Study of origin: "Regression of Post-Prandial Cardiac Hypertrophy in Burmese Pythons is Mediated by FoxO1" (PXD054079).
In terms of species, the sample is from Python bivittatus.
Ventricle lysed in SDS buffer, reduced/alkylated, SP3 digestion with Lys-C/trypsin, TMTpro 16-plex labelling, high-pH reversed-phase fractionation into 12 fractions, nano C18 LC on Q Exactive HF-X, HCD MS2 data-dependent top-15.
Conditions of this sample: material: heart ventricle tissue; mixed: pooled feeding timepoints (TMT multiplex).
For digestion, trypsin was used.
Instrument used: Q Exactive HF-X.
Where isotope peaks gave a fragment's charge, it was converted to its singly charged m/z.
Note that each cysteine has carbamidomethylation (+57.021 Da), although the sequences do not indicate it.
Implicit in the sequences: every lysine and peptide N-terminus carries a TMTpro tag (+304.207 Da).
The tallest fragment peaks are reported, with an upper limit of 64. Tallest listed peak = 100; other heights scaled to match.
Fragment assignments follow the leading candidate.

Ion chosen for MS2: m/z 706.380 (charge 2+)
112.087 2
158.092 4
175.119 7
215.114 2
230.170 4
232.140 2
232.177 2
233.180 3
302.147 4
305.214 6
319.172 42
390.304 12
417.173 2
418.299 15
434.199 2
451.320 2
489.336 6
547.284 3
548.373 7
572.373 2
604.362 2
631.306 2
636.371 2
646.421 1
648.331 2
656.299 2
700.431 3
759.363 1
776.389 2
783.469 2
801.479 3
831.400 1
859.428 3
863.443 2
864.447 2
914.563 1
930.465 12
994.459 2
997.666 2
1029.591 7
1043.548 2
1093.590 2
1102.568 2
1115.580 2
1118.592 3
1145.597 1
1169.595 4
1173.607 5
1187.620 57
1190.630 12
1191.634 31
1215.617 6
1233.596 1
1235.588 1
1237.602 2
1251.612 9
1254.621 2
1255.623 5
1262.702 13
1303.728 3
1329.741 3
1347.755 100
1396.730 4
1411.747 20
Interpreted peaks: 175.12: y1+ +R; 232.14: y2+ +G; 319.17: y3+ +S; 434.20: y4+ +D; 547.28: y5+ +L; 648.33: y6+ +T; 776.39: y7+ +Q; 994.46: y9+ +AM[+15.9949]; 418.30: b1+ +I; 489.34: b2+ +A; 636.37: b3+ +M[+15.9949]; 1093.59: b7+; 158.09: y1-NH3+; 215.11: y2-NH3+; 302.15: y3-NH3+; 417.17: y4-NH3+; 631.31: y6-NH3+; 759.36: y7-NH3+; 859.43: y8-CH4SO+; 930.47: y9-CH4SO+; 572.37: b3-CH4SO+; 700.43: b4-CH4SO+; 801.48: b5-CH4SO+; 914.56: b6-CH4SO+; 1029.59: b7-CH4SO+; 390.30: a1+; 1411.75: prec+; 112.09: Imm-R-NH3; 305.21: cleaved tag
Ranking:
1. IAM[+15.9949]QTLDSGR (0.99)
Chemical formula: C52[13C]7H103N15[15N]2O20S | Monoisotopic mass: 1410.7462 Da | Bond coverage: 9 of 9 | Protein match: Short-chain specific acyl-CoA dehydrogenase, mitochondrial (ACADS, A0A9F5IRZ8) | Position in protein: 229-238 | Organism: Python bivittatus | Measured neutral mass: 1410.745 Da | Residues the ladder does not order: none